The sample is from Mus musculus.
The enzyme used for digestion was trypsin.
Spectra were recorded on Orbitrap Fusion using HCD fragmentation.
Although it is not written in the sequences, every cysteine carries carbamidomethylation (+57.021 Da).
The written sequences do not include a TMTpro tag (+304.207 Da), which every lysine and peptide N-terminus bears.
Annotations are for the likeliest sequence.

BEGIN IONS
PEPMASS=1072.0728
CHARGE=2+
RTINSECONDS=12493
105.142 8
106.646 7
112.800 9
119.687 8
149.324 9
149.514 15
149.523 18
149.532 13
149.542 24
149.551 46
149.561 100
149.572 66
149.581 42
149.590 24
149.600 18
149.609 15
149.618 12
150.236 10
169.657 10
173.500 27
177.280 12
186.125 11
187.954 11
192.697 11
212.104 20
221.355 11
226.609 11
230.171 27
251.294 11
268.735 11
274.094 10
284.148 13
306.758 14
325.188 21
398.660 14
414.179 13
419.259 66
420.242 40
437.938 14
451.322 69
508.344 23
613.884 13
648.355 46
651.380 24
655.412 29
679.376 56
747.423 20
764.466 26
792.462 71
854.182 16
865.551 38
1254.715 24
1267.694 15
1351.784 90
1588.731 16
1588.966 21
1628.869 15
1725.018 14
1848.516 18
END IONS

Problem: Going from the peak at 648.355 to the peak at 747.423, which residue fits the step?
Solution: Measured gap 99.068 versus residue mass 99.068: a match to valine (V).

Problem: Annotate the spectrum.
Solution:
  451.322 y1
  648.355 b3
  420.242 b1
  865.551 y5
  655.412 y3
  508.344 y2
  747.423 b4
  1267.694 y9

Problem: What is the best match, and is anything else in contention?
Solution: DLDVEGTDEPIFGK (prob. 0.99)

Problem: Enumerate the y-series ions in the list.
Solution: y1, y2, y3, y5 and y9.

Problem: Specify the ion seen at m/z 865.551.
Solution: mz=865.551; ion=y5; description=the last 5 residues (PIFGK), charge 1+

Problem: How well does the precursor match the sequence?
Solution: Computed m/z 1072.0744, giving -1.5 ppm error.

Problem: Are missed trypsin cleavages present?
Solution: Missed cleavages: none.